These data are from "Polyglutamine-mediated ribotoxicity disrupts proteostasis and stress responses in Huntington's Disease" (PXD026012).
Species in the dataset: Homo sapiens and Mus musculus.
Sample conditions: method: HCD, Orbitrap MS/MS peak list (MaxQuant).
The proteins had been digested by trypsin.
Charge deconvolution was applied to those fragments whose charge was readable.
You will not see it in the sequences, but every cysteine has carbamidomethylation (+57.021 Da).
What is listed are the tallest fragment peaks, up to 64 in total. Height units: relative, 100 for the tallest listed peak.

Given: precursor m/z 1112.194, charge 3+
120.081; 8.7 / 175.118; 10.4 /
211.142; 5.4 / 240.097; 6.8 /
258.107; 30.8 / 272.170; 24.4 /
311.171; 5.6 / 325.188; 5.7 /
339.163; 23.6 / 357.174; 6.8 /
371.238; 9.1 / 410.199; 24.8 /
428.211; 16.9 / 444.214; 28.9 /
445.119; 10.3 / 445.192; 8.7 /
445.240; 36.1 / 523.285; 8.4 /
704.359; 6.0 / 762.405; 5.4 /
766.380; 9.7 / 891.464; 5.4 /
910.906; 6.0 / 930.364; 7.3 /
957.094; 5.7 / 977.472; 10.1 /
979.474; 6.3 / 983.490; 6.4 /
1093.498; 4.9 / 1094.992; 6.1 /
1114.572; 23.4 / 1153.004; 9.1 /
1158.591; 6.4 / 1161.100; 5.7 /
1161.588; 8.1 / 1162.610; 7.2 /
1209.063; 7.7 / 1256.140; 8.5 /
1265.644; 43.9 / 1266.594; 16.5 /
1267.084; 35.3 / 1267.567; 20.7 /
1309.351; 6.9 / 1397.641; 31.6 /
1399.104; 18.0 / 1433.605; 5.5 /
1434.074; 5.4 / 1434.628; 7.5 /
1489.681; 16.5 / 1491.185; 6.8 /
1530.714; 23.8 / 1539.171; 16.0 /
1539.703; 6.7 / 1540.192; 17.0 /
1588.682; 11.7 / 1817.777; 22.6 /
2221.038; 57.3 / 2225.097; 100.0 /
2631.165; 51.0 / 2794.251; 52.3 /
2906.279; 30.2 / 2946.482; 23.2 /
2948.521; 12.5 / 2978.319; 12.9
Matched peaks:
175.118,y1
240.097,b2-H2O
258.107,b2
339.163,b3-H2O
357.174,b3
410.199,b4-H2O
428.211,b4
523.285,b5-H2O
704.359,b6
977.472,y8
1094.992,y19^2+
1209.063,y21^2+
1266.594,y22^2+
1397.641,y24^2+
1489.681,y26^2+
1530.714,y27-NH3^2+
2631.165,y23
2794.251,y24
2978.319,y26
Proposed peptides:
1. EQVALYVDLDDIAEDDPELVDSICENAKR (90%)
Mods: only the fixed ones
Elemental formula: C141H224N36O55S
Monoisotopic mass: 3333.5558 Da
Bond coverage: 10 of 28
Species: Mus musculus
Precursor neutral mass: 3333.560 Da
Stretches of unproven order: E1-Q2, L9-D10, D11-D21, S22-K28